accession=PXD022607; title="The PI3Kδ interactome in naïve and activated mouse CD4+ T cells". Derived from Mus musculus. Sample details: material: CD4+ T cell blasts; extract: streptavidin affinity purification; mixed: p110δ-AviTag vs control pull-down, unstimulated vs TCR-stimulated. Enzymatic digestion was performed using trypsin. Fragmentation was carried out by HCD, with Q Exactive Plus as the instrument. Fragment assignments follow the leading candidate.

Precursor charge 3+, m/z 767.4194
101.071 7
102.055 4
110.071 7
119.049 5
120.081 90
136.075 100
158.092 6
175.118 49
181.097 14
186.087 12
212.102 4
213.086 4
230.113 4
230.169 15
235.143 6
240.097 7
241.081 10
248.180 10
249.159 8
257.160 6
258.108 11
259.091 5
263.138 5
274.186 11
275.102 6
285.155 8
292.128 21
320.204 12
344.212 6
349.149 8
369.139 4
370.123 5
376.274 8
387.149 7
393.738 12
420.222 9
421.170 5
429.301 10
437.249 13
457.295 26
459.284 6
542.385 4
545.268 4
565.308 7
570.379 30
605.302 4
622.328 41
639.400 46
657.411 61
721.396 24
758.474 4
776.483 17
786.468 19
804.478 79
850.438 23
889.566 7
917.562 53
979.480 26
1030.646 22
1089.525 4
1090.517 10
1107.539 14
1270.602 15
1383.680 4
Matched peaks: 101.071 = immonium Q, 102.055 = immonium E, 120.081 = immonium F, 136.075 = immonium Y, 158.092 = y1-NH3, 175.118 = y1, 186.087 = int. GQ, 230.113 = int. QE-CO, 230.169 = cleaved tag, 235.143 = int. YV-CO, 240.097 = int. QE-H2O, 241.081 = int. EE-H2O, 257.160 = y2-NH3, 258.108 = int. QE, 259.091 = int. EE, 263.138 = int. YV, 274.186 = y2, 285.155 = int. VGQ, 292.128 = int. YQ, 344.212 = b2, 349.149 = int. GQY, 369.139 = int. QEE-H2O, 387.149 = int. QEE, 420.222 = y3-NH3, 421.170 = int. YQE, 429.301 = a3, 437.249 = y3, 457.295 = b3, 542.385 = a4, 545.268 = y9-H2O++, 565.308 = y4, 570.379 = b4, 605.302 = y5-NH3, 622.328 = y5, 639.400 = b5-H2O, 657.411 = b5, 721.396 = y6, 776.483 = a6, 786.468 = b6-H2O, 804.478 = b6, 850.438 = y7, 889.566 = a7, 917.562 = b7, 979.480 = y8, 1030.646 = b8, 1089.525 = y9-H2O, 1090.517 = y9-NH3, 1107.539 = y9, 1270.602 = y10, 1383.680 = y11
Sequences that fit: {"(tmt)-GGLLSFLLYQEEVGQYVR": 0.99}
PTMs: a TMT 6/10/11-plex tag on the N-terminus; Molecular formula: C104[13C]4H167N24[15N]O30; Theoretical neutral mass: 2299.2415 Da; Mass error: -2.2 ppm; Explained intensity: 90%; Bonds covered: 16 of 17; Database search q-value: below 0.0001; Protein: Antigen peptide transporter 2 (Tap2, P36371); Protein positions: 406-423; Protein's organism: Mus musculus; Order taken from the database: G1-G2